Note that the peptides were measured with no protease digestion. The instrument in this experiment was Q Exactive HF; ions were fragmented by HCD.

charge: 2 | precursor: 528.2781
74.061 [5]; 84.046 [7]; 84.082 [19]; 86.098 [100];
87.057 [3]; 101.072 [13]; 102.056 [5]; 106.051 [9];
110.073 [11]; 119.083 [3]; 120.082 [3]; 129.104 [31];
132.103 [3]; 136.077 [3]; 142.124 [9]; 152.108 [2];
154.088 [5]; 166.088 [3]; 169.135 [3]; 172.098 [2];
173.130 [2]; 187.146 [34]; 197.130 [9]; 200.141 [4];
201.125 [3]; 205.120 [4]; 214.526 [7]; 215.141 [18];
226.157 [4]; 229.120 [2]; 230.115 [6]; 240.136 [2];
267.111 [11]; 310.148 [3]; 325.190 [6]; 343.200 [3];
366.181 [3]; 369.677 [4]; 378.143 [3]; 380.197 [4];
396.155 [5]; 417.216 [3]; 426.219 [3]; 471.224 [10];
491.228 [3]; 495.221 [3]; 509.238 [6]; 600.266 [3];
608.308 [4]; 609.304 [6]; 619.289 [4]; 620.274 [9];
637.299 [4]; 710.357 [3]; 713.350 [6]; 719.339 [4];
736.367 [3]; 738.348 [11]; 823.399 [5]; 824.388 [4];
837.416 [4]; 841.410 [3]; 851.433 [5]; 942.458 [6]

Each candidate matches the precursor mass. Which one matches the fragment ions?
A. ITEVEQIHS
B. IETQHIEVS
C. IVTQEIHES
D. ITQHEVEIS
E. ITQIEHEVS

E

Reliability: 0.99
Fragment annotation: {"74.061": "imm(T)", "84.046": "imm(E-H2O)", "86.098": "imm(L/I)", "101.072": "imm(Q)", "102.056": "imm(E)", "106.051": "y1", "110.073": "imm(H)", "187.146": "a2", "197.130": "b2-H2O", "201.125": "int EV-CO", "205.120": "y2", "215.141": "b2", "229.120": "int EV", "230.115": "int TQ", "267.111": "int EH", "325.190": "b3-H2O", "343.200": "b3", "366.181": "int HEV", "378.143": "int EHE-H2O", "380.197": "int IEH", "396.155": "int EHE", "417.216": "b7-H2O^2", "426.219": "b7^2", "471.224": "y4", "495.221": "int EHEV", "509.238": "int IEHE", "600.266": "y5", "713.350": "y6", "823.399": "y7-H2O", "824.388": "y7-NH3", "841.410": "y7", "851.433": "b7", "942.458": "y8"}